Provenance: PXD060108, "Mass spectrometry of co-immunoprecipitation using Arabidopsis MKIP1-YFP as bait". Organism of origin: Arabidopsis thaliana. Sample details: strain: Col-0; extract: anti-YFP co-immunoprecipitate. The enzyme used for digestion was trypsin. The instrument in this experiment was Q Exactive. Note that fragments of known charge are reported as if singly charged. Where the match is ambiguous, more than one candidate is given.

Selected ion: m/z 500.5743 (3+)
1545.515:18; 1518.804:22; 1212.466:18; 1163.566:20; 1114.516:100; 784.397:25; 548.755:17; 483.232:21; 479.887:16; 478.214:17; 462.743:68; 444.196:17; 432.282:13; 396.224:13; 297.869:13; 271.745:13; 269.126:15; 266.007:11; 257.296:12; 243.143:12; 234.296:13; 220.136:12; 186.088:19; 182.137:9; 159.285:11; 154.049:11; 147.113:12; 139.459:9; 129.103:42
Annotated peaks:
* 147.113 = y1 +K
* 444.196 = y8++
* 1114.516 = y10 +VQ
* 186.088 = b2 +AN
* 129.103 = y1-H2O
* 548.755 = y10-H2O++
* 269.126 = b3-H2O
Rank 1: ANTVVQTHNEDSGK
Confidence: 90%
Alternative assignments: none close
Modified residues: none | Formula: C60H98N20O25 | Theoretical neutral mass: 1498.7012 Da | Bonds covered: 4 of 13 | Precursor neutral mass: 1498.701 Da